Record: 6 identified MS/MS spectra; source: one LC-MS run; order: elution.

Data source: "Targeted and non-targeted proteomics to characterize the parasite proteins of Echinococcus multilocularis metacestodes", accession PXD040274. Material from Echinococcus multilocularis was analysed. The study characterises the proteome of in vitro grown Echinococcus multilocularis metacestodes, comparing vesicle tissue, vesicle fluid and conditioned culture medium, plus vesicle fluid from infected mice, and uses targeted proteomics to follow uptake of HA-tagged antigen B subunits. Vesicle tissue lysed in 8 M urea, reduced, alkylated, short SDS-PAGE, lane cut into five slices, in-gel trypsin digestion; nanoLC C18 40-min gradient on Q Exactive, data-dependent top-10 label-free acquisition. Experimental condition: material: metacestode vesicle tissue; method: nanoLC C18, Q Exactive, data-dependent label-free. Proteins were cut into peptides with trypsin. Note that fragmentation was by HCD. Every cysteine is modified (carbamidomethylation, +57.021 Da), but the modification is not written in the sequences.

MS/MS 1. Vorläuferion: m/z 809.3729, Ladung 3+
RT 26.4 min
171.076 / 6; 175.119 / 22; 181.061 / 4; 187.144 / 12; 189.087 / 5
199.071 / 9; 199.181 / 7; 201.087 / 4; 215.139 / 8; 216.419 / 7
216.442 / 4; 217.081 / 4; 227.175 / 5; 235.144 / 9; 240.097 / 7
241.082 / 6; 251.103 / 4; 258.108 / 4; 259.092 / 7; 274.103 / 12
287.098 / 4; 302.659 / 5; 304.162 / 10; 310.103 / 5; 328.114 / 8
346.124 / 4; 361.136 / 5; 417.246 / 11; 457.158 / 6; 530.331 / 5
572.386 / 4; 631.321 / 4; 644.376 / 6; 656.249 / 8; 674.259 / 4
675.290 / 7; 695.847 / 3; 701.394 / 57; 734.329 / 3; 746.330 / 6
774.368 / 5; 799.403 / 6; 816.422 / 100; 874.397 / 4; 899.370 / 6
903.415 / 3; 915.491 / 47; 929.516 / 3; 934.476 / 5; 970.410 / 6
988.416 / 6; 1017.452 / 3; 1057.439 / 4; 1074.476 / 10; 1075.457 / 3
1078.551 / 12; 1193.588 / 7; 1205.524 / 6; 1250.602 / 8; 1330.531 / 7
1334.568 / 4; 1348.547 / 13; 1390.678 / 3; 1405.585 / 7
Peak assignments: y1 (175.119); y2 (304.162); y3 (417.246); y4 (530.331); y5 (644.376); y6 (701.394); y7 (816.422); y8 (915.491); y9 (1078.551); y10 (1193.588); y11 (1250.602); b2 (217.081); b3 (346.124); b6 (674.259); b9 (988.416); b10 (1075.457); b13 (1348.547); y7-NH3 (799.403); b2-H2O (199.071); b3-H2O (328.114); b4-H2O (457.158); b6-H2O (656.249); b8-H2O (899.370); b9-H2O (970.410); b10-H2O (1057.439); b13-H2O (1330.531); a2 (189.087); internal LI-CO (199.181); internal LI (227.175); internal EQ-H2O (240.097); internal EE-H2O (241.082); internal EQ (258.108); internal EE (259.092); internal DAS (274.103); internal DGN (287.098); internal STGD (361.136)
What it could be:
1. ESEEQAKDASTGDYVDGNLIER | 0.99
Bonds covered: 16 of 21 | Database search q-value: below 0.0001 | Species: Echinococcus multilocularis
Probable second peptide in the scan: TIAEMGNELNNEER (2+, m/z 810.37): b2 (215.139); y7 (903.415); y9 (1074.476); y10 (1205.524); y11 (1334.568)

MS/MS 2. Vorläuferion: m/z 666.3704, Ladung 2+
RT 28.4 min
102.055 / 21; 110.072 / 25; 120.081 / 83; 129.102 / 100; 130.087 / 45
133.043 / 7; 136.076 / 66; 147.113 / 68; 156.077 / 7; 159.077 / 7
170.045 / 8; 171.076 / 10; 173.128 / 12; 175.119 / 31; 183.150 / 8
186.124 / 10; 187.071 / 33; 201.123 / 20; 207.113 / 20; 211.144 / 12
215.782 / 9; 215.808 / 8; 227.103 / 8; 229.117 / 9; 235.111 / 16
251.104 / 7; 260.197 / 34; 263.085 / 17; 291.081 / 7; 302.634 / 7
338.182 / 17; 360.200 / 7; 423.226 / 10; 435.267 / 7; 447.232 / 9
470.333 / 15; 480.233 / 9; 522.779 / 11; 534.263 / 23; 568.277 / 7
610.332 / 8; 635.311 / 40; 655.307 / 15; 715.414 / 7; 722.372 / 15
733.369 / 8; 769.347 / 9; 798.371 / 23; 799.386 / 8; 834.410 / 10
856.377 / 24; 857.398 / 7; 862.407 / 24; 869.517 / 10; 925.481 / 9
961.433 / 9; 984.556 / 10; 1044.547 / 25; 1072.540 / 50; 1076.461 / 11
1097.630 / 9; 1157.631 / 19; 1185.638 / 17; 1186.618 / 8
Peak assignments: y1 (147.113); y2 (260.197); y4 (470.333); y7 (869.517); y7 2+ (435.267); y8 (984.556); y9 (1097.630); b2 (235.111); b6 (733.369); b7 (862.407); b8 2+ (480.233); b9 (1072.540); b10 (1185.638); y1-H2O (129.102); y1-NH3 (130.087); a2 (207.113); a7 (834.410); a9 (1044.547); a10 (1157.631); immonium E (102.055); immonium F (120.081)
What it could be:
1. FSLDNREPLIK | 0.99
Bonds covered: 8 of 10 | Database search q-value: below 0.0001 | Species: Echinococcus multilocularis

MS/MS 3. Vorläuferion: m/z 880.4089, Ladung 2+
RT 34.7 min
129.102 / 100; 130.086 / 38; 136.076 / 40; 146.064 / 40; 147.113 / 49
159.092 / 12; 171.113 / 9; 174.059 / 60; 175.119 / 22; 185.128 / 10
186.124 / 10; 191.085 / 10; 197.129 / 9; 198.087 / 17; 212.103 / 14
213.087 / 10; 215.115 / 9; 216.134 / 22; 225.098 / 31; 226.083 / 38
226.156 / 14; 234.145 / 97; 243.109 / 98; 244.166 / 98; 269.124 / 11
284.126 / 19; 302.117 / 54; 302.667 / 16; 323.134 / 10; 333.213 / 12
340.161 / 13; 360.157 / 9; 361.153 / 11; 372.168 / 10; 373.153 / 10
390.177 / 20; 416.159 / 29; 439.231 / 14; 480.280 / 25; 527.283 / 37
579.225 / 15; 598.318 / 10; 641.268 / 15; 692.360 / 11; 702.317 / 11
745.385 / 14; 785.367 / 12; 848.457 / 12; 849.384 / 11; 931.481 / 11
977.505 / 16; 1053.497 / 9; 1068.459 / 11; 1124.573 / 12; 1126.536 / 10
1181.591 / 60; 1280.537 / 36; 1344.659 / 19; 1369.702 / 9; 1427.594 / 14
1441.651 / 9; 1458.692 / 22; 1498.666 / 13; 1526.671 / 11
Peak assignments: y1 (147.113); y2 (234.145); y3 (333.213); y4 (480.280); y6 (692.360); y7 (848.457); y8 (977.505); y9 (1124.573); y10 (1181.591); y11 (1344.659); y12 (1458.692); b1 (174.059); b2 (302.117); b3 (416.159); b4 (579.225); b8 (1068.459); b10 (1280.537); b11 (1427.594); b12 (1526.671); y1-H2O (129.102); y1-NH3 (130.086); y2-H2O (216.134); y13-NH3 2+ (785.367); a1 (146.064); internal PD (213.087); internal QN-CO (215.115); internal QN (243.109); internal PDF (360.157); immonium Y (136.076)
What it could be:
1. (ac)-MQNYGFERPDFVSK | 0.99
Bonds covered: 12 of 13 | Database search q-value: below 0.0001 | Species: Echinococcus multilocularis

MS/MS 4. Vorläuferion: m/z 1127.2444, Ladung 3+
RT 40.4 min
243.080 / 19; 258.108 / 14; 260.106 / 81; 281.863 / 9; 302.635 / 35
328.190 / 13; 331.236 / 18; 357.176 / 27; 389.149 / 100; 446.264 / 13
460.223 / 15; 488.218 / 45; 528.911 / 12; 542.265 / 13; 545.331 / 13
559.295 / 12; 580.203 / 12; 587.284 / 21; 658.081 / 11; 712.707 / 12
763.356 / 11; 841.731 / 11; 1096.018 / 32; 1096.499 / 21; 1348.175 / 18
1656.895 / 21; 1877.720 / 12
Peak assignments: y3 (331.236); y4 (446.264); y5 (545.331); y15 (1656.895); b2 (260.106); b3 (389.149); b4 (488.218); b5 (587.284); b2-NH3 (243.080); b20-NH3 2+ (1096.018); a4 (460.223); a5 (559.295); internal QE (258.108); internal QEV (357.176)
What it could be:
1. MQEVVVFGNDYKTPDGTGIRDYIHVVDLAK | 0.90
Bonds covered: 8 of 29 | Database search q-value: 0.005 | Species: Echinococcus multilocularis

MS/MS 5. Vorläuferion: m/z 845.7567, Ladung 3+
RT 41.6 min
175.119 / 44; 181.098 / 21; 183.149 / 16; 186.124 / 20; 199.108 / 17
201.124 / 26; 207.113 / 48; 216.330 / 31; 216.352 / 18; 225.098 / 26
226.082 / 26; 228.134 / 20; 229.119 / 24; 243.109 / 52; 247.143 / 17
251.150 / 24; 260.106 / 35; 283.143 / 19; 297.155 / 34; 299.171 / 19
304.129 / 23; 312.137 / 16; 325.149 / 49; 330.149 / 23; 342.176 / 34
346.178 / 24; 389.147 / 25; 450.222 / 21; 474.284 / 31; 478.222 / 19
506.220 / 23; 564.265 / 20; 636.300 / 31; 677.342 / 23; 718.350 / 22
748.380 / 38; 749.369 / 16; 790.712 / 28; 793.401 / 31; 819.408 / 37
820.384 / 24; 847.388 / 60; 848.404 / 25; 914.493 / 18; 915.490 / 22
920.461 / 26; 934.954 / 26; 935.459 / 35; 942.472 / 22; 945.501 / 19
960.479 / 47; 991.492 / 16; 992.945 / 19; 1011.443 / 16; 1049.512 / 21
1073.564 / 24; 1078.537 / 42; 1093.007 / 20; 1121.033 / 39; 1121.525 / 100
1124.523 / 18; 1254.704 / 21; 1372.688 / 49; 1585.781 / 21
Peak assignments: y4 (474.284); y6 (718.350); y7 (847.388); y8 (960.479); y9 (1073.564); y12 (1372.688); y14 (1585.781); y14 2+ (793.401); y17 2+ (942.472); b2 (243.109); b3 (342.176); y2-H2O (186.124); b2-H2O (225.098); b2-NH3 (226.082); b3-NH3 (325.149); internal NAI (299.171)
What it could be:
1. QNVFYNAINVGNQLIEEDNRGK | 0.90
Bonds covered: 10 of 21 | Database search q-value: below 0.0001 | Species: Echinococcus multilocularis

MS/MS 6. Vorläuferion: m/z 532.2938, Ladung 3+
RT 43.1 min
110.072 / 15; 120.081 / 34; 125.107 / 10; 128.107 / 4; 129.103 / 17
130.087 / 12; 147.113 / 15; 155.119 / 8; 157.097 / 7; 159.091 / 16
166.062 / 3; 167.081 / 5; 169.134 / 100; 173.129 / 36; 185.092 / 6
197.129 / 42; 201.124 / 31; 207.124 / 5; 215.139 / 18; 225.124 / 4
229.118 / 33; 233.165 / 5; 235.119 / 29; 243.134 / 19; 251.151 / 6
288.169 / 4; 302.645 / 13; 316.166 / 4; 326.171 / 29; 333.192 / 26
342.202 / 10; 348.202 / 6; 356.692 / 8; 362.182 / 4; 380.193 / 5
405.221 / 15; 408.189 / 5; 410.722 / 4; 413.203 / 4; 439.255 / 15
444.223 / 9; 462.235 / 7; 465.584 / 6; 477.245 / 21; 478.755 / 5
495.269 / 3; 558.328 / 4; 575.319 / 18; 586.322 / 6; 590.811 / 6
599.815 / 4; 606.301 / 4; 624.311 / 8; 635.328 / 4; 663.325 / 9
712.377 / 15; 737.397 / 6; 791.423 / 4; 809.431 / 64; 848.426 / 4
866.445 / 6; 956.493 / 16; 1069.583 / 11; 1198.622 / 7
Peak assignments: y1 (147.113); y2 (333.192); y3 (462.235); y4 (575.319); y5 (712.377); y5 2+ (356.692); y6 (809.431); y6 2+ (405.221); y7 (956.493); y7 2+ (478.755); y8 (1069.583); y9 (1198.622); y9 2+ (599.815); y11 3+ (465.584); b2 (201.124); y1-H2O (129.103); y1-NH3 (130.087); y2-NH3 (316.166); y3-H2O (444.223); y6-H2O (791.423); y9-H2O 2+ (590.811); a2 (173.129); internal SP-CO (157.097); internal SP-H2O (167.081); internal PV-CO (169.134); internal SP (185.092); internal PV (197.129); internal PH-CO (207.124); internal EL-CO (215.139); internal EL-H2O (225.124); internal VE (229.118); internal PH (235.119); internal EL (243.134); internal HL (251.151); internal PVE (326.171); internal VEL (342.202); internal PHL (348.202); internal HLE-H2O (362.182); internal HLE (380.193); internal SPVE (413.203); internal PVEL (439.255); internal PHLE (477.245); internal LFPH (495.269); internal PVELF (586.322); internal PHLEW (663.325); immonium H (110.072); immonium F (120.081); immonium W (159.091)
What it could be:
1. LSPVELFPHLEWK | 0.99
Bonds covered: 10 of 12 | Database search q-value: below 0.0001 | Species: Echinococcus multilocularis